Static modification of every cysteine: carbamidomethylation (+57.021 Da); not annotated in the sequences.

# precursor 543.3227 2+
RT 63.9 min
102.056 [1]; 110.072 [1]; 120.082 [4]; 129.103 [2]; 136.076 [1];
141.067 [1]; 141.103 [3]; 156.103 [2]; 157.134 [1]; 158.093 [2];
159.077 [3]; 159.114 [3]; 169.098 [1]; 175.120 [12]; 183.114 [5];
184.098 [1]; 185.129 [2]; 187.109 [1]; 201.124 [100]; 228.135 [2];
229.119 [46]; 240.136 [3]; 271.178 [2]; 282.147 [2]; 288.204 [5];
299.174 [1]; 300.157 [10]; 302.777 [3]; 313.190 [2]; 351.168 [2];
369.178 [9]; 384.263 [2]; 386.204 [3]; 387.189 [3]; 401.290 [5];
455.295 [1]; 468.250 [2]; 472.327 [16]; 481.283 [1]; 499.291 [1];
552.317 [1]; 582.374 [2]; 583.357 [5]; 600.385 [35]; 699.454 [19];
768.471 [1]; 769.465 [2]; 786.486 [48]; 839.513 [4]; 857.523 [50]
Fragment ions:
  141.07 int(AS-H2O)
  157.13 int(LA-CO)
  158.09 y1-NH3
  159.08 int(AS)
  159.11 int(SV-CO)
  169.10 int(SV-H2O)
  175.12 y1
  185.13 int(LA)
  187.11 int(SV)
  201.12 a2
  228.14 int(VQ)
  229.12 b2
  271.18 y2-NH3
  282.15 b3-H2O
  288.20 y2
  299.17 int(VQA)
  300.16 b3
  313.19 int(QAL)
  369.18 b4-H2O
  384.26 y3-NH3
  386.20 int(ASVQ)
  387.19 b4
  401.29 y3
  455.30 y4-NH3
  468.25 b5-H2O
  472.33 y4
  583.36 y5-NH3
  600.39 y5
  699.45 y6
  768.47 y7-H2O
  769.47 y7-NH3
  786.49 y7
  839.51 y8-H2O
  857.52 y8
Assignment: DLASVQALLR, probability 0.99
Mods: none; Theoretical neutral mass: 1084.6241 Da; Precursor mass error: +6.2 ppm; Intensity explained: 92%; Precursor neutral mass: 1084.631 Da; Order not shown by the fragments: D1-L2

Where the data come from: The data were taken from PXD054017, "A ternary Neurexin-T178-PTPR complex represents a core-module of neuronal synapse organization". Species in the dataset: Mus musculus and Rattus norvegicus. Digestion was done with trypsin. Fragmentation: HCD.